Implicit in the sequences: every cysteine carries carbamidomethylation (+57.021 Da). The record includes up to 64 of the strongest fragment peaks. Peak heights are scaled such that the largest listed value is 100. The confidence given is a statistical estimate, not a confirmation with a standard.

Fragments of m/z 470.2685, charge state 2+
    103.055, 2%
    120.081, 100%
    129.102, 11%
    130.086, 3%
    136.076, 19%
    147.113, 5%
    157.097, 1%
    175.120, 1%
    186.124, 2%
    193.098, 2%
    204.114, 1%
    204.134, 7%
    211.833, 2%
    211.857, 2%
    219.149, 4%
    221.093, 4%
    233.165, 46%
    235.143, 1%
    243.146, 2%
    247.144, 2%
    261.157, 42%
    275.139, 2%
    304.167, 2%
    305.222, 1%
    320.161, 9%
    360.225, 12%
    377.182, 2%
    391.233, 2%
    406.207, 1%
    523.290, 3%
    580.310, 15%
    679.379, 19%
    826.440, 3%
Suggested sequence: LFVGYVGGK, 70%; else IFVGYVGGK, 30%
Ion assignments, taking the likeliest candidate:
* 120.081 = imm(F)
* 233.165 = a2
* 261.157 = b2
* 679.379 = b6
* 136.076 = imm(Y)
* 580.310 = b5
* 360.225 = b3
* 129.102 = y1-H2O
* 320.161 = int VGY
* 204.134 = y2
* 147.113 = y1
* 219.149 = int FV-CO
* 221.093 = int GY
* 523.290 = y5
* 826.440 = y8
* 130.086 = y1-NH3
* 247.144 = int FV
* 377.182 = int GYVG
* 186.124 = y2-H2O
* 193.098 = int GY-CO
* 243.146 = b2-H2O
* 157.097 = int VG

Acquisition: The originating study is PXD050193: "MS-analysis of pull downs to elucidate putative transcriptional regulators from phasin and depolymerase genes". The sample is from Cupriavidus necator H16. Sample details: strain: Re2058/pCB113 (derived from H16); material: promoter pull-down eluate from crude protein extract; medium: mineral salts medium with canola oil and urea; treatment: promoter DNA pull-down. Cleavage enzyme: trypsin. Instrument used: Q Exactive HF. Where isotope peaks gave a fragment's charge, it was converted to its singly charged m/z.